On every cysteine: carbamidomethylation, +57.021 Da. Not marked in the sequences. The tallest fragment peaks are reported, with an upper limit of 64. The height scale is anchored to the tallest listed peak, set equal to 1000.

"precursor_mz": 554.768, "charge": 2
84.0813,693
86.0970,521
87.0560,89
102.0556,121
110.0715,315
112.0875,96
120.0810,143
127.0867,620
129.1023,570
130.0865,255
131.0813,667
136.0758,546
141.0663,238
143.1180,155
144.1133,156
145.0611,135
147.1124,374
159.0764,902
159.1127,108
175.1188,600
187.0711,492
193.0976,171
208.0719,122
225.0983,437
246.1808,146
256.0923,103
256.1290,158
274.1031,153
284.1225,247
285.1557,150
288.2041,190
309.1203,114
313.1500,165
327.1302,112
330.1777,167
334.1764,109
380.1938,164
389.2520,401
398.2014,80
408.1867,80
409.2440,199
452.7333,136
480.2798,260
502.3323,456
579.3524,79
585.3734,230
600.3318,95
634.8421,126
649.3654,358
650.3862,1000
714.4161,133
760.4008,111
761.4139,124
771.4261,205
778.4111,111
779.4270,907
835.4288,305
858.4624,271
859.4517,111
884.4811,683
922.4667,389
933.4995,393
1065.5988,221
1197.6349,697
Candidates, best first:
#1 ADSGEM[Oxidation]LTLR 0.99
Theoretical neutral mass: 1107.5230 Da
Matched intensity: 33%
Precursor neutral mass: 1107.521 Da
Explained peaks: {"y1": 175.1188, "y2": 288.2041, "y3": 389.2520, "y4": 502.3323, "y5": 649.3654, "y6": 778.4111, "y7": 835.4288, "y8": 922.4667, "b2": 187.0711, "b3": 274.1031, "y5-CH4SO": 585.3734, "y6-CH4SO": 714.4161, "y6-H2O": 760.4008, "y8-CH4SO": 858.4624, "y8-H2O++": 452.7333, "b3-H2O": 256.0923, "a2": 159.0764, "imm L/I": 86.0970, "imm E": 102.0556, "imm R-NH3": 112.0875}

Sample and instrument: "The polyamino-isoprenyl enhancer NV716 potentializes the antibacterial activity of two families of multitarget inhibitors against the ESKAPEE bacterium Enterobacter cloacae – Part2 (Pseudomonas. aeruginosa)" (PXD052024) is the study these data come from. Organism: Pseudomonas aeruginosa BWHPSA046. Experimental condition: strain: PAO1; material: total cell lysate; extract: streptavidin enrichment of desthiobiotin-clicked proteins. Digestion was done with trypsin. For these measurements the instrument was Q Exactive Plus. Fragments with a clear isotope pattern were recalculated as singly charged ions.